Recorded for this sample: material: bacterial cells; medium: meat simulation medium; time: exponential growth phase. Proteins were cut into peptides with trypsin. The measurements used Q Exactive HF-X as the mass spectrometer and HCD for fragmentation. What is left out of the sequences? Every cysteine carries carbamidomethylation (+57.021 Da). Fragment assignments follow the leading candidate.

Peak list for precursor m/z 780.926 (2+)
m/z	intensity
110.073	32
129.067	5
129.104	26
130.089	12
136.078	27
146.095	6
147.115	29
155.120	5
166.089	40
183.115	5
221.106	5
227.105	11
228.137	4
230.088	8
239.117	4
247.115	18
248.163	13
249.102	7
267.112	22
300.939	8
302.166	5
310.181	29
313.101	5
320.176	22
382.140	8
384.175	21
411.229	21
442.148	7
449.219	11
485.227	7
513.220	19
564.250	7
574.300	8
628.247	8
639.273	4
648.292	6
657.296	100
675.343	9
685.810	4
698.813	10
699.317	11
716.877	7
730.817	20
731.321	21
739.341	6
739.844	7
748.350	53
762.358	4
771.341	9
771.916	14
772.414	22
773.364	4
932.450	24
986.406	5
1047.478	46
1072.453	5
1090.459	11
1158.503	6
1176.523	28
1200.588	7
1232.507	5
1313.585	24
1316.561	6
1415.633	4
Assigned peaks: y1-NH3+ 130.089, y1+ 147.115, y2+ 248.163, y14++ 716.877, parent-H2O++ 771.916, parent-NH3++ 772.414, b12+ 1200.588
Rank 1: KPNTTNVESTGAITK (0.70)